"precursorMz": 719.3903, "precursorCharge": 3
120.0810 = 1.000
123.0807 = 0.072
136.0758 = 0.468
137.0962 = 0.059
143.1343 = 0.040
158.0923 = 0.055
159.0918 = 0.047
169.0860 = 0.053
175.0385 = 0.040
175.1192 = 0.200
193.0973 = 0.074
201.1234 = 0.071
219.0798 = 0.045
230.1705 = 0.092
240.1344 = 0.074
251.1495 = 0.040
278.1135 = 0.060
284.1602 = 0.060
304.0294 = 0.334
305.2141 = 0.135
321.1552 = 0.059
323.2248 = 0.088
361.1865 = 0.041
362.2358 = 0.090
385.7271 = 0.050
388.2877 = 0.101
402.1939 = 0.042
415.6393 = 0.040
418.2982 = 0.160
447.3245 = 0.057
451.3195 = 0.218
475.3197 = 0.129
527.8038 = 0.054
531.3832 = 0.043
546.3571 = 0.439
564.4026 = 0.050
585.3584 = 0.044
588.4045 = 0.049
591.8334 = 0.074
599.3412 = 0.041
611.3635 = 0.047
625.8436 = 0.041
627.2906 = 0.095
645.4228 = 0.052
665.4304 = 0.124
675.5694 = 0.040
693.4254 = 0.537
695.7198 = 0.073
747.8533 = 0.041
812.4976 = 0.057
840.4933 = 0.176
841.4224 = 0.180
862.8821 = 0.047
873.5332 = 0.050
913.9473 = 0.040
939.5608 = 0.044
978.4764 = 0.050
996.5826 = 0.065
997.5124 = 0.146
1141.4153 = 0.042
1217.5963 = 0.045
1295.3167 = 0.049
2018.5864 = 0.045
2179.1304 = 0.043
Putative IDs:
  [+304.2071]-GLAFFVGYGVTLSMAYR: 99%
Mods: a TMTpro tag on the N-terminus | Share of listed intensity explained: 61% | Bond coverage: 11 of 16 | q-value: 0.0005 | From protein: Microsomal glutathione S-transferase 1 (Mgst1, P08011) | Species: Rattus norvegicus | Neutral mass: 2155.149 Da | Stretches of unproven order: G9-V10, T11-L12, S13-Y16
Fragment matches:
120.0810 = 1.000 F immonium
123.0807 = 0.072 none
136.0758 = 0.468 Y immonium
137.0962 = 0.059 none
143.1343 = 0.040 none
158.0923 = 0.055 y1-NH3
159.0918 = 0.047 none
169.0860 = 0.053 none
175.0385 = 0.040 none
175.1192 = 0.200 y1
193.0973 = 0.074 none
201.1234 = 0.071 int VT
219.0798 = 0.045 int SM
230.1705 = 0.092 none
240.1344 = 0.074 none
251.1495 = 0.040 none
278.1135 = 0.060 int GYG
284.1602 = 0.060 none
304.0294 = 0.334 none
305.2141 = 0.135 cleaved tag
321.1552 = 0.059 y2-NH3
323.2248 = 0.088 none
361.1865 = 0.041 none
362.2358 = 0.090 b1
385.7271 = 0.050 none
388.2877 = 0.101 none
402.1939 = 0.042 none
415.6393 = 0.040 none
418.2982 = 0.160 none
447.3245 = 0.057 a2
451.3195 = 0.218 none
475.3197 = 0.129 b2
527.8038 = 0.054 none
531.3832 = 0.043 none
546.3571 = 0.439 b3
564.4026 = 0.050 none
585.3584 = 0.044 none
588.4045 = 0.049 none
591.8334 = 0.074 none
599.3412 = 0.041 none
611.3635 = 0.047 none
625.8436 = 0.041 none
627.2906 = 0.095 y5
645.4228 = 0.052 none
665.4304 = 0.124 a4
675.5694 = 0.040 none
693.4254 = 0.537 b4
695.7198 = 0.073 none
747.8533 = 0.041 none
812.4976 = 0.057 a5
840.4933 = 0.176 b5
841.4224 = 0.180 y7
862.8821 = 0.047 none
873.5332 = 0.050 none
913.9473 = 0.040 none
939.5608 = 0.044 b6
978.4764 = 0.050 none
996.5826 = 0.065 b7
997.5124 = 0.146 y9
1141.4153 = 0.042 none
1217.5963 = 0.045 y11
1295.3167 = 0.049 none
2018.5864 = 0.045 none
2179.1304 = 0.043 none

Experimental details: The specimen is from Rattus norvegicus. The sample: strain: Wistar (RjHan:WI), male; material: liver; fraction: 2. The protein sample was treated with trypsin for digestion. Run on Q Exactive HF, fragmented with HCD.